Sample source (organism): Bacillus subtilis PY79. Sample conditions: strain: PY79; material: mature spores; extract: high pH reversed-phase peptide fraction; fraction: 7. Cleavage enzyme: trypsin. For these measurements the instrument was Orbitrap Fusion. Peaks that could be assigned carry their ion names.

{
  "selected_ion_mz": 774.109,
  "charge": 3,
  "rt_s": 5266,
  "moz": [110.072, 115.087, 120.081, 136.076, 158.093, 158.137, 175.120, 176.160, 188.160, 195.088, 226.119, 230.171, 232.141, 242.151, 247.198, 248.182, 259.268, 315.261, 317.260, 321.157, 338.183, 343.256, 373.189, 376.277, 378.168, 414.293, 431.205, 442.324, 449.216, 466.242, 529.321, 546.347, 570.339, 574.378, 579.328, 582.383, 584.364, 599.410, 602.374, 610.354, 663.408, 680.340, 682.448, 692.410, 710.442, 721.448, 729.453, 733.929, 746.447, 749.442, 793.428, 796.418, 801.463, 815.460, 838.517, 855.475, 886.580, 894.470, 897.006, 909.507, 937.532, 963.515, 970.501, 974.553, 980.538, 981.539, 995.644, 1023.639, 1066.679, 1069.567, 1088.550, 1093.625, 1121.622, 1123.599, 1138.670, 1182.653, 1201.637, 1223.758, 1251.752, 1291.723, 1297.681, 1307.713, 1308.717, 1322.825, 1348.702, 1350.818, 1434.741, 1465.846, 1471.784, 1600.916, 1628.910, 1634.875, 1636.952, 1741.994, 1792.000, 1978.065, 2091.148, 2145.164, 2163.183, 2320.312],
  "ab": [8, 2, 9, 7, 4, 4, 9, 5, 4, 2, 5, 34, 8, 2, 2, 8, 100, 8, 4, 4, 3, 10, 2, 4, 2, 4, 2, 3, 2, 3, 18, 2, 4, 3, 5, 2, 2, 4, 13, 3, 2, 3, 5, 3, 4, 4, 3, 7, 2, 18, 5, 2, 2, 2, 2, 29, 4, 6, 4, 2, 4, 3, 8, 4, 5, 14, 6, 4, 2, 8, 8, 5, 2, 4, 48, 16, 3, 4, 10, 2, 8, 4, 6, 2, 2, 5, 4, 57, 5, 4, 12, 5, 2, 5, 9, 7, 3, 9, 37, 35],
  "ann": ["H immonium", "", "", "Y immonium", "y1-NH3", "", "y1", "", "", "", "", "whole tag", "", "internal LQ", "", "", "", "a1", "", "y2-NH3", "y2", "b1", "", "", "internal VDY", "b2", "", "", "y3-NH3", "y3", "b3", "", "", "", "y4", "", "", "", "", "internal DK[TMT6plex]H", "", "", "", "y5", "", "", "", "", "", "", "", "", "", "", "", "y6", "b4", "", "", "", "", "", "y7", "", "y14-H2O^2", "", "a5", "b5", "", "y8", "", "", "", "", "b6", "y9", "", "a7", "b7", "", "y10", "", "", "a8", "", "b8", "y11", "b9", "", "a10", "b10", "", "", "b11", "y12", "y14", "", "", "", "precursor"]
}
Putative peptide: [TMT6plex]-LADK[TMT6plex]HDIVDYILQYR
Confidence in the match: 99%
PTMs: a TMT 6/10/11-plex tag on the N-terminus and a TMT 6/10/11-plex tag on K4 | Share of listed intensity explained: 51% | Cleavages seen: 14 of 14 | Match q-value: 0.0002 | From protein: DNA polymerase I (polA, O34996) | Location: 568-582 | Taxon: Bacillus subtilis | Observed mass: 2319.305 Da